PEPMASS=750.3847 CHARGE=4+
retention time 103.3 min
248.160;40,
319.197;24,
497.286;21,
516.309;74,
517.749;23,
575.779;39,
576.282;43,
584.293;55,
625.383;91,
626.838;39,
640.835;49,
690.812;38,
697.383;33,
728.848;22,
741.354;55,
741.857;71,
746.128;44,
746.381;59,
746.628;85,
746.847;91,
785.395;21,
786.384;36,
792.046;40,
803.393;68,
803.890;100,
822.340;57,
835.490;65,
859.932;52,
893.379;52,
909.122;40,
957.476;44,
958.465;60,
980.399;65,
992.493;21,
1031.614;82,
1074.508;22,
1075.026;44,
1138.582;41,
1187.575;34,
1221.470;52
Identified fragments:
248.160: y2 +TK
319.197: y3 +A
517.749: y9++
746.847: y13++
803.393: y14++ +I
859.932: y15++ +I
1187.575: y21++
792.046: y21+++
957.476: y25+++
625.383: b5
584.293: b10++
640.835: b11++ +L
697.383: b12++ +I
575.779: b10-NH3++
746.128: precursor-NH3++++
497.286: int FVIH
576.282: b10-NH3++ iso1
746.381: precursor-NH3++++ iso1
746.628: precursor-NH3++++ iso2
803.890: y14++ iso1
Proposed peptide: KFVIHPESNN(+0.98)LIIIETDHNAYTEATK [tentative, 45%]; KFVIHPESN(+0.98)NLIIIETDHNAYTEATK [tentative, 45%]
The peaks do not settle the modification site.
Source protein: Splicing factor 3B subunit 3 (SF3B3, Q15393)
Residues: 787-812
Measured neutral mass: 2997.510 Da

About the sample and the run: organism=Homo sapiens. Recorded for this sample: strain: LoVo. The enzyme used for digestion was trypsin. Tandem mass spectra were obtained by HCD.